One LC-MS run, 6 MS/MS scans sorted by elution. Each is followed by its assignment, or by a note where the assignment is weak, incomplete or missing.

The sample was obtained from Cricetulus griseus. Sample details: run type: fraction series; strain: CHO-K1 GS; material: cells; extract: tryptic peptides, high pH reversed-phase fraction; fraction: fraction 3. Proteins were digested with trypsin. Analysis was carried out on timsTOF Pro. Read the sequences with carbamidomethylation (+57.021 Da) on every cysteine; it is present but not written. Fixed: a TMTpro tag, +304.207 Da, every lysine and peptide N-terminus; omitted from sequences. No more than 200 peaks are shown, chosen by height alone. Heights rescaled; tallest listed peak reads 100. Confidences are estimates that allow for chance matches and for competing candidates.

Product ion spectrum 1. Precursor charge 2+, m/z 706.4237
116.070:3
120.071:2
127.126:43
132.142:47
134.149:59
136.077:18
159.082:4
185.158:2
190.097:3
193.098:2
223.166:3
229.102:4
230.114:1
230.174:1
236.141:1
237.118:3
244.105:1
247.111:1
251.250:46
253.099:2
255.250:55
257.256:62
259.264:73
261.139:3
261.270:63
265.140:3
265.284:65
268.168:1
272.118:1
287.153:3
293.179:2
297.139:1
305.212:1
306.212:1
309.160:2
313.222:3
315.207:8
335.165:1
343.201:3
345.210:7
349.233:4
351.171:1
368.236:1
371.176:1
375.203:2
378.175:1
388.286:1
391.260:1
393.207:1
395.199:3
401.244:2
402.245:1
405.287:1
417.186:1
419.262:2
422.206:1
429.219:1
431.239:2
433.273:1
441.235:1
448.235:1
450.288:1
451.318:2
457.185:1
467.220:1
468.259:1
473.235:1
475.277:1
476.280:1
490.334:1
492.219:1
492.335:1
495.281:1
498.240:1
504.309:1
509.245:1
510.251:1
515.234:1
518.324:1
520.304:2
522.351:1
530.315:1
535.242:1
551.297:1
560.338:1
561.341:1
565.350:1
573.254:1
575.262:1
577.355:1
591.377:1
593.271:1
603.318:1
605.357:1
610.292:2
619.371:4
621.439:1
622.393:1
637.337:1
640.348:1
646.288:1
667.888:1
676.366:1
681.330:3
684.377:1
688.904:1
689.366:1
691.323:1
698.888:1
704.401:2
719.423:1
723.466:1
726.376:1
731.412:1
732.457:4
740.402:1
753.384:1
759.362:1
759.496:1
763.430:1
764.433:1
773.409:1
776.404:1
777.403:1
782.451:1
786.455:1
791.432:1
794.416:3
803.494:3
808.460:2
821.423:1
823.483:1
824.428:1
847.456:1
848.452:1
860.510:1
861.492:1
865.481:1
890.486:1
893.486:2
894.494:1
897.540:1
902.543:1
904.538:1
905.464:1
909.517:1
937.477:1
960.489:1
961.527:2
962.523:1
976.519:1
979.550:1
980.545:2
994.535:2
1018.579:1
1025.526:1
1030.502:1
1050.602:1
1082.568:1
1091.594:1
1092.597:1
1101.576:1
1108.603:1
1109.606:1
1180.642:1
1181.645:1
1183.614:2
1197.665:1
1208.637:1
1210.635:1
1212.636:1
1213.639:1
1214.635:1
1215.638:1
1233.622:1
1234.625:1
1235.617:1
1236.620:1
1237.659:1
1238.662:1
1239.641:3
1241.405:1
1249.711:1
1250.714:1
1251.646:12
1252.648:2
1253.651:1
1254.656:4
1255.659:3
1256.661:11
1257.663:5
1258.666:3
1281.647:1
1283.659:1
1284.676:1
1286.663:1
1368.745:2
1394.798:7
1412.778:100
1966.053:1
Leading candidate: GGVADSVAK 0.65
Peak labels: 134.15 [reporter ion] | 132.14 [reporter ion] | 127.13 [reporter ion] | 419.26 [b2] | 451.32 [y1] | 401.24 [b2-H2O] | 961.53 [b8] | 704.40 [b5] | 890.49 [b7] | 791.43 [b6] | 522.35 [y2] | 490.33 [a3] | 518.32 [b3] | 391.26 [a2] | 763.43 [a6] | 962.52 [b8 isotope] | 773.41 [b6-H2O] | 621.44 [y3] | 823.48 [y5] | 764.43 [a6 isotope] | 402.25 [b2-H2O isotope] | 1050.60 [y8]
Probably mixed in: NTVIATGGYGR (2+), giving 520.30 [b2] | 681.33 [y7] | 732.46 [b4] | 794.42 [y8] | 803.49 [b5] | 893.49 [y9] | 994.54 [y10]

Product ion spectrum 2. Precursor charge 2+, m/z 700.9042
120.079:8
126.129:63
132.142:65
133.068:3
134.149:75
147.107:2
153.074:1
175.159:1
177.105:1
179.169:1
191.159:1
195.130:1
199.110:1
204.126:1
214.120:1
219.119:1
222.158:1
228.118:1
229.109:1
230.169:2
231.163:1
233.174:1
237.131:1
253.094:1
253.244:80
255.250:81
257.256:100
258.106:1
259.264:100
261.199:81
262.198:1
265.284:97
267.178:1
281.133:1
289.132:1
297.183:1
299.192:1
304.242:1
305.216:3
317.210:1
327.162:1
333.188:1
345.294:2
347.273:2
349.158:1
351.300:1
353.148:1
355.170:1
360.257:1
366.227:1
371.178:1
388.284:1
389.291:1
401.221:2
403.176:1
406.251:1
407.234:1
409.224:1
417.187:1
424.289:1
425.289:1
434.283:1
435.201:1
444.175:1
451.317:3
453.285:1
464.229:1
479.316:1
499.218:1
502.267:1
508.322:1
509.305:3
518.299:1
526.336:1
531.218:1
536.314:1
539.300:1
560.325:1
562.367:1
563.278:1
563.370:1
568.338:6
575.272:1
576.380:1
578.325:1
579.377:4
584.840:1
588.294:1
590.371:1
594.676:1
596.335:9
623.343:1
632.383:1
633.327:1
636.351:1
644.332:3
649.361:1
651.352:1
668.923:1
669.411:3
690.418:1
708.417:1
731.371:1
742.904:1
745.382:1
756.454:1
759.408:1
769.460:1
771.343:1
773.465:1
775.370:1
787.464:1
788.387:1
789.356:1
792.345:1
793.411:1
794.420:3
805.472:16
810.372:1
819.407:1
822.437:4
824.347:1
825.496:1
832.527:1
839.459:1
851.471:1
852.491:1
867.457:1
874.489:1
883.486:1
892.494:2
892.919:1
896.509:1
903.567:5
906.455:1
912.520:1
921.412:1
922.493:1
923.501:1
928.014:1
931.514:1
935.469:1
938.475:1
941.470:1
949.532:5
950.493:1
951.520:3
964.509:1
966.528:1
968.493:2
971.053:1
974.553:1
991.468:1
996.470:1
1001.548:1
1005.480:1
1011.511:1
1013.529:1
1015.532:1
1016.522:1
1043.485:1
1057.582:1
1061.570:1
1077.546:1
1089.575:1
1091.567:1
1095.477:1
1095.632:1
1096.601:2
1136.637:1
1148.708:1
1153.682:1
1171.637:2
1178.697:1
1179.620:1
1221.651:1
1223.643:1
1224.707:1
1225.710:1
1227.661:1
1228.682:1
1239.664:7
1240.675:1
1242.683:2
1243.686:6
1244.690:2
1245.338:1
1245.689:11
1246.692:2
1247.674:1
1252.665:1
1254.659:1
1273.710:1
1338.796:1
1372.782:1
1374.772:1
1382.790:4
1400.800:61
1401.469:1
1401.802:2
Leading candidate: FGSPEQK 0.90
Peak labels: 134.15 [reporter ion] | 132.14 [reporter ion] | 126.13 [reporter ion] | 1400.80 [p] | 805.47 [y4] | 596.34 [b3] | 120.08 [F immonium] | 568.34 [a3] | 949.53 [y6] | 579.38 [y2] | 822.44 [b5] | 509.31 [b2] | 451.32 [y1] | 305.22 [intact tag] | 1401.80 [p isotope] | 892.49 [y5] | 708.42 [y3] | 424.29 [a1] | 931.51 [y6-H2O] | 690.42 [y3-H2O] | 425.29 [a1 isotope] | 787.46 [y4-H2O] | 922.49 [a6] | 578.33 [b3-H2O] | 874.49 [y5-H2O] | 950.49 [b6]

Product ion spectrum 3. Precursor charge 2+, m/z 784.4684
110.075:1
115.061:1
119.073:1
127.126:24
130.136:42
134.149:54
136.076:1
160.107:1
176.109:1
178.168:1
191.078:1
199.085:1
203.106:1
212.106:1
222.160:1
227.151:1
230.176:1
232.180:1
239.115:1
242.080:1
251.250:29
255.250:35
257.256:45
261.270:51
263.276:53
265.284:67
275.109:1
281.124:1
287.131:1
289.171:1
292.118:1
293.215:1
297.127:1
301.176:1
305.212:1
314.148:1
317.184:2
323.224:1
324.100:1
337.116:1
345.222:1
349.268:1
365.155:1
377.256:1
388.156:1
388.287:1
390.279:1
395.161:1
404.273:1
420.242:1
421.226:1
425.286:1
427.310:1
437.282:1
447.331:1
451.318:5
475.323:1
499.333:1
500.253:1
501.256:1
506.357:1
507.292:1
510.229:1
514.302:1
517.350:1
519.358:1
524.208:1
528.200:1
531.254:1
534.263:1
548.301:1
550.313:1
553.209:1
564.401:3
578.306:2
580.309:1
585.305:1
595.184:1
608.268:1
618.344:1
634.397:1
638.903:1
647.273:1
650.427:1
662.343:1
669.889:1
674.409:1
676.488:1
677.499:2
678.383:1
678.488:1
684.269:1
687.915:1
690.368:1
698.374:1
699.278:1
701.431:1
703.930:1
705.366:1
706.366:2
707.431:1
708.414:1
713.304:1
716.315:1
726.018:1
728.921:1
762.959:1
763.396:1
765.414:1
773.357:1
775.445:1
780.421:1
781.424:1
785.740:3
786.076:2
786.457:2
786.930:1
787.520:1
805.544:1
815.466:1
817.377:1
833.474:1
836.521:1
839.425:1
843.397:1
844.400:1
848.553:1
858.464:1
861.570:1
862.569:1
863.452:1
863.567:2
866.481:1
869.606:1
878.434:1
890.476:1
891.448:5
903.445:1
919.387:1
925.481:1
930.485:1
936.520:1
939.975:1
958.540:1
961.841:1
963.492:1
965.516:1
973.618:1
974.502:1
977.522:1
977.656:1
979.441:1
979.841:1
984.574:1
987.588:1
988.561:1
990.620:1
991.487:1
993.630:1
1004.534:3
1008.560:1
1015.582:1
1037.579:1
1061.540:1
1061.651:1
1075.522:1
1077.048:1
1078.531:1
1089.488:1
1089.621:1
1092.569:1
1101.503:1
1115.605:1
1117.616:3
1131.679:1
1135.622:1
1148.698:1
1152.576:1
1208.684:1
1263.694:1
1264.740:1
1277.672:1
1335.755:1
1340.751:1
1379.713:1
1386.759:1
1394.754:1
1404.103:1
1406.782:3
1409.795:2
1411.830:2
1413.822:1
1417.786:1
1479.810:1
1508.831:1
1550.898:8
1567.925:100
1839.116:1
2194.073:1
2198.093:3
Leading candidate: DSAQGQLLK 0.90
Peak labels: 1567.93 [p] | 134.15 [reporter ion] | 130.14 [reporter ion] | 127.13 [reporter ion] | 891.45 [b6] | 451.32 [y1] | 564.40 [y2] | 1117.62 [b8] | 1004.53 [b7] | 677.50 [y3] | 578.31 [b3] | 706.37 [b4] | 990.62 [y6] | 420.24 [b1] | 862.57 [y5] | 763.40 [b5] | 550.31 [a3] | 1148.70 [y8] | 863.45 [a6] | 305.21 [intact tag] | 1089.62 [a8] | 805.54 [y4] | 1131.68 [y8-NH3] | 1061.65 [y7]

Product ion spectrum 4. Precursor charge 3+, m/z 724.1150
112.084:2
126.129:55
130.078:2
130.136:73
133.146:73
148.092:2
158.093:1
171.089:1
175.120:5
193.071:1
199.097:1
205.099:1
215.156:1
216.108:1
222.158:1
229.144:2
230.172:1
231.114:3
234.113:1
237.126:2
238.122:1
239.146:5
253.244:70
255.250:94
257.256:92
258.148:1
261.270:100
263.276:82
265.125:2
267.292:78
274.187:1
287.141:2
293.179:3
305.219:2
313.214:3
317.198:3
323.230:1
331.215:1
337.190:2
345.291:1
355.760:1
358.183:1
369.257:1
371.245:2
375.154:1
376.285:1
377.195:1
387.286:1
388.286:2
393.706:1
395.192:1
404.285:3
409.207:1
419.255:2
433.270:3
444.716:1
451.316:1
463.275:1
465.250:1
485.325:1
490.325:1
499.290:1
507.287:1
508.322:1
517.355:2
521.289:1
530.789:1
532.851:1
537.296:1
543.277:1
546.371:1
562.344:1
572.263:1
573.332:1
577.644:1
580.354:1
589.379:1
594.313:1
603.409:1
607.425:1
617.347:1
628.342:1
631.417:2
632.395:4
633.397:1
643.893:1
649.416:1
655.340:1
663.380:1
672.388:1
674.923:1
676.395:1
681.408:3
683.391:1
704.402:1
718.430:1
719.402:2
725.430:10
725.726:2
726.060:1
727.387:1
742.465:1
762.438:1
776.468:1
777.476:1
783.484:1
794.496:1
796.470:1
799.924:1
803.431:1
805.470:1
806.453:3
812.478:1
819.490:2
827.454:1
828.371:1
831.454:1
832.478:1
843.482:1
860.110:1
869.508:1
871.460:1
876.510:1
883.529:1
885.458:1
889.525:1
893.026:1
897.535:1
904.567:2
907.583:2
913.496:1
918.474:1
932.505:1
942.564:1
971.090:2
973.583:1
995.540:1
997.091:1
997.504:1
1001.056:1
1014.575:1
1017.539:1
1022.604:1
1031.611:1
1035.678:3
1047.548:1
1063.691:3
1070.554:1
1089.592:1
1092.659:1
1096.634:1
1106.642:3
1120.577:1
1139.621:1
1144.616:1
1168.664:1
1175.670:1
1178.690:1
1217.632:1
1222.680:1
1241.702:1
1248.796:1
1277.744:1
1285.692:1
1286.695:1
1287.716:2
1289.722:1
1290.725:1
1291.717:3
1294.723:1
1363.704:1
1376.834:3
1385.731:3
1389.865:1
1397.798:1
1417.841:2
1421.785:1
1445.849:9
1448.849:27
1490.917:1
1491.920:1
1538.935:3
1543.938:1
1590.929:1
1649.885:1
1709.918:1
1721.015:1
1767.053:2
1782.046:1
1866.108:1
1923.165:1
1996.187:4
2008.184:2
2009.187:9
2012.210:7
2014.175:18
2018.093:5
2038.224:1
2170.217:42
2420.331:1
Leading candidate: VLDKPSQLTEK 0.90
Peak labels: 130.14 [reporter ion] | 133.15 [reporter ion] | 126.13 [reporter ion] | 632.40 [b3] | 1106.64 [y7] | 681.41 [y3] | 1376.83 [b7] | 404.29 [b1] | 1538.94 [y8] | 1767.05 [y10] | 580.35 [y2] | 633.40 [b3 isotope] | 1248.80 [b6] | 777.48 [y4-NH3] | 794.50 [y4] | 532.85 [b4++] | 718.43 [p-NH3+++] | 376.29 [a1] | 1089.59 [y7-NH3] | 562.34 [y2-H2O] | 451.32 [y1]

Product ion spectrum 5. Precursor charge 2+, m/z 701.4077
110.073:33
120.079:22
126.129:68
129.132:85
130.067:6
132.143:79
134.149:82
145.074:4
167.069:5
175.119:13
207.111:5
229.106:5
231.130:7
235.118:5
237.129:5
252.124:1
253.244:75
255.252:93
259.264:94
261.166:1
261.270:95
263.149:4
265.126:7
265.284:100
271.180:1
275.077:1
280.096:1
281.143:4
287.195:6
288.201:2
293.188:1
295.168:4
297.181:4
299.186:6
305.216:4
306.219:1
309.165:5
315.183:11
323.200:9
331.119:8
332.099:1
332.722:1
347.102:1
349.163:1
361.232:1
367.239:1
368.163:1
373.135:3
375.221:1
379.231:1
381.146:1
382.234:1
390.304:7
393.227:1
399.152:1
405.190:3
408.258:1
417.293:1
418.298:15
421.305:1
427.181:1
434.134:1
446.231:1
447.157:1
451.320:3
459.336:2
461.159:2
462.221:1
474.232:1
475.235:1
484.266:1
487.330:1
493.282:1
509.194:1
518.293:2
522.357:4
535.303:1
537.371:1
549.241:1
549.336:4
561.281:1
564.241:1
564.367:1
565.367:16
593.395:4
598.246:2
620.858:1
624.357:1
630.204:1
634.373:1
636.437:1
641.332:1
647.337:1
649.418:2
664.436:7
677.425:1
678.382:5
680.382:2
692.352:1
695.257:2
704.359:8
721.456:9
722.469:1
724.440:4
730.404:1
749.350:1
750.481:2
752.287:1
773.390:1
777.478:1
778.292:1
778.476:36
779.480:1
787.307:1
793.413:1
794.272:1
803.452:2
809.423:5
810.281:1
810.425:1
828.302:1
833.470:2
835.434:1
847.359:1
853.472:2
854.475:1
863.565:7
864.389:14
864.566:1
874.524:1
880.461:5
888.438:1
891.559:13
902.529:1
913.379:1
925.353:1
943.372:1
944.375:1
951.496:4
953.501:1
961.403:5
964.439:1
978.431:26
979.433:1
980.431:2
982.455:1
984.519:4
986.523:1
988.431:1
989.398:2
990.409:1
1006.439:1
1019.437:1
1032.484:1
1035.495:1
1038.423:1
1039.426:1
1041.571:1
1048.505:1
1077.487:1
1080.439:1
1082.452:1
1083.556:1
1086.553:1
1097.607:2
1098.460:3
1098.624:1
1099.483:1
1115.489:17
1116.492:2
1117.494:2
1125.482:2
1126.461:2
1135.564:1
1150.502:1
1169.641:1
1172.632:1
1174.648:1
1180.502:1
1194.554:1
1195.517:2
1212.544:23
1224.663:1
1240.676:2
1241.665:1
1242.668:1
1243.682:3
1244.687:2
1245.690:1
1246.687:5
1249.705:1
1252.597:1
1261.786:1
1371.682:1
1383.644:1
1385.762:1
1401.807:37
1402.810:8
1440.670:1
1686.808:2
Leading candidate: IMEMAAK 0.90
Peak labels: 129.13 [reporter ion] | 134.15 [reporter ion] | 132.14 [reporter ion] | 126.13 [reporter ion] | 1401.81 [p] | 418.30 [b1] | 1402.81 [p isotope] | 390.30 [a1] | 678.38 [b3] | 809.42 [b4] | 880.46 [b5] | 522.36 [y2] | 951.50 [b6] | 593.40 [y3] | 984.52 [y6] | 549.34 [b2] | 724.44 [y4] | 305.22 [intact tag] | 451.32 [y1] | 853.47 [y5] | 854.48 [y5 isotope] | 810.43 [b4 isotope] | 306.22 [intact tag isotope]
Probably mixed in: IFVGGIPHNCGETELR (3+), giving 175.12 [y1] | 288.20 [y2] | 518.29 [y4] | 565.37 [b2] | 647.34 [y5] | 664.44 [b3] | 704.36 [y6] | 721.46 [b4] | 778.48 [b5] | 864.39 [y7] | 891.56 [b6] | 978.43 [y8] | 1115.49 [y9] | 1212.54 [y10]

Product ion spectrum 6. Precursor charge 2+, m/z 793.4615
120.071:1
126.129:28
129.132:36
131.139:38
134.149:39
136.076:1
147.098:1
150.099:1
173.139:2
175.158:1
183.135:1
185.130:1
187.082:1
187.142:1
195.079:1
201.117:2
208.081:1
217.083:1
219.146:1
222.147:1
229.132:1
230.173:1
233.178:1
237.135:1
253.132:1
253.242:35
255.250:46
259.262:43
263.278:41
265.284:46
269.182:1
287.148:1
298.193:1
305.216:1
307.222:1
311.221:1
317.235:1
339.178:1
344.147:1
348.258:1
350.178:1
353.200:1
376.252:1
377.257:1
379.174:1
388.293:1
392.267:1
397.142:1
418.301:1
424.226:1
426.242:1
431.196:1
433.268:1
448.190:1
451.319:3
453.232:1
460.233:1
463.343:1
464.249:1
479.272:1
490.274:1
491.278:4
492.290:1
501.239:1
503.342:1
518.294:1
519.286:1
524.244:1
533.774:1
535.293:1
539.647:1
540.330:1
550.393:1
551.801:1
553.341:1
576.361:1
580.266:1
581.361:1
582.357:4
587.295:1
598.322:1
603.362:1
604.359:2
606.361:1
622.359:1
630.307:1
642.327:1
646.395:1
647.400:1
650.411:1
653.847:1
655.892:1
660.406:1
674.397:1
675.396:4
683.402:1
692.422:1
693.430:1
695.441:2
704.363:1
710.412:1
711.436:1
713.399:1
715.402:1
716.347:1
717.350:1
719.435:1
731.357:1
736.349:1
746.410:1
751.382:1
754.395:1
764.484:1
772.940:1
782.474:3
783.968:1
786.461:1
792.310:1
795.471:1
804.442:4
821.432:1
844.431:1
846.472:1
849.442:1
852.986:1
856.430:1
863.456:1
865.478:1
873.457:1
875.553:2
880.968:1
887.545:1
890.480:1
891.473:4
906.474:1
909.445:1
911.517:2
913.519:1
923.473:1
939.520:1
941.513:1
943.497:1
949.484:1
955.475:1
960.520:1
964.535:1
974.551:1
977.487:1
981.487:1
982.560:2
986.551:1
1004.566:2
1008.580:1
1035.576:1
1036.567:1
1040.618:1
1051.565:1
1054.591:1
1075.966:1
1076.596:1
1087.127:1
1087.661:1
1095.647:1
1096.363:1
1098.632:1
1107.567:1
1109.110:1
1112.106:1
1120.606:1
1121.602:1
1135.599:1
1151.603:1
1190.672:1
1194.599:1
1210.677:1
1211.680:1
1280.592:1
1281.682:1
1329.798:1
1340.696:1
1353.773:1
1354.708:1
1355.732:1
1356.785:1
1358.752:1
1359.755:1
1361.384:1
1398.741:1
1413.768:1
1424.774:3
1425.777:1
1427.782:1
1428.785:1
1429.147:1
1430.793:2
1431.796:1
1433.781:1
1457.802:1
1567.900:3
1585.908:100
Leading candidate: QELESLMK 0.90
Peak labels: 1585.91 [p] | 134.15 [reporter ion] | 131.14 [reporter ion] | 129.13 [reporter ion] | 126.13 [reporter ion] | 891.47 [b5] | 804.44 [b4] | 582.36 [y2] | 675.40 [b3] | 451.32 [y1] | 782.47 [y4] | 1004.57 [b6] | 911.52 [y5] | 695.44 [y3] | 1135.60 [b7] | 986.55 [b6-H2O] | 873.46 [b5-H2O] | 305.22 [intact tag] | 647.40 [a3] | 433.27 [b1]